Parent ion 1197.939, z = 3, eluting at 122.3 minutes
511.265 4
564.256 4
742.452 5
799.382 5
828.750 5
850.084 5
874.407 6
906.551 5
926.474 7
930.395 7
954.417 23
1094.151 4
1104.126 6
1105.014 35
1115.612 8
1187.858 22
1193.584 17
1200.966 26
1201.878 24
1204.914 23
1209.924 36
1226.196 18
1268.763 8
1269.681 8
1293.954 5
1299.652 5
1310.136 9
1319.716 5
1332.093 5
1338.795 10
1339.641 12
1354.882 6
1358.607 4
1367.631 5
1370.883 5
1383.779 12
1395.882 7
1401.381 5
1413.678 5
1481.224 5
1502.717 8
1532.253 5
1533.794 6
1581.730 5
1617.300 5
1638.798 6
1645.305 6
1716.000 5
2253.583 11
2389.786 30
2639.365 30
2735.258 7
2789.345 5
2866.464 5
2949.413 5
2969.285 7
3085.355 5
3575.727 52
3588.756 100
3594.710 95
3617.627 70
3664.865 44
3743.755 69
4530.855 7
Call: VTVTELVDSGILRPSTVNELESGQISYDEVGER (prob. 0.55)
Annotation:
511.265 4 n/a
564.256 4 n/a
742.452 5 n/a
799.382 5 n/a
828.750 5 n/a
850.084 5 n/a
874.407 6 n/a
906.551 5 n/a
926.474 7 b9-H2O+
930.395 7 n/a
954.417 23 y8+
1094.151 4 n/a
1104.126 6 n/a
1105.014 35 y20++
1115.612 8 n/a
1187.858 22 n/a
1193.584 17 n/a
1200.966 26 n/a
1201.878 24 n/a
1204.914 23 n/a
1209.924 36 n/a
1226.196 18 n/a
1268.763 8 n/a
1269.681 8 n/a
1293.954 5 n/a
1299.652 5 n/a
1310.136 9 n/a
1319.716 5 b25++
1332.093 5 n/a
1338.795 10 n/a
1339.641 12 n/a
1354.882 6 n/a
1358.607 4 n/a
1367.631 5 n/a
1370.883 5 n/a
1383.779 12 b13+
1395.882 7 n/a
1401.381 5 n/a
1413.678 5 n/a
1481.224 5 n/a
1502.717 8 n/a
1532.253 5 n/a
1533.794 6 n/a
1581.730 5 y14+
1617.300 5 n/a
1638.798 6 n/a
1645.305 6 n/a
1716.000 5 n/a
2253.583 11 n/a
2389.786 30 n/a
2639.365 30 n/a
2735.258 7 n/a
2789.345 5 n/a
2866.464 5 n/a
2949.413 5 y27+
2969.285 7 n/a
3085.355 5 n/a
3575.727 52 n/a
3588.756 100 n/a
3594.710 95 n/a
3617.627 70 n/a
3664.865 44 n/a
3743.755 69 n/a
4530.855 7 n/a

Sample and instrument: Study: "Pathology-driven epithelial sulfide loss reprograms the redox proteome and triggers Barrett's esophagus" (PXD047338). The sample material stems from Homo sapiens. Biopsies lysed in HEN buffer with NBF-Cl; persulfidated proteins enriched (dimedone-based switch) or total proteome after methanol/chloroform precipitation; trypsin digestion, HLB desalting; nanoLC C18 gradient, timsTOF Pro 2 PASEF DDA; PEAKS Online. Recorded for this sample: material: esophageal biopsy. Proteolytic enzyme: trypsin. The measurements were made on timsTOF Pro 2.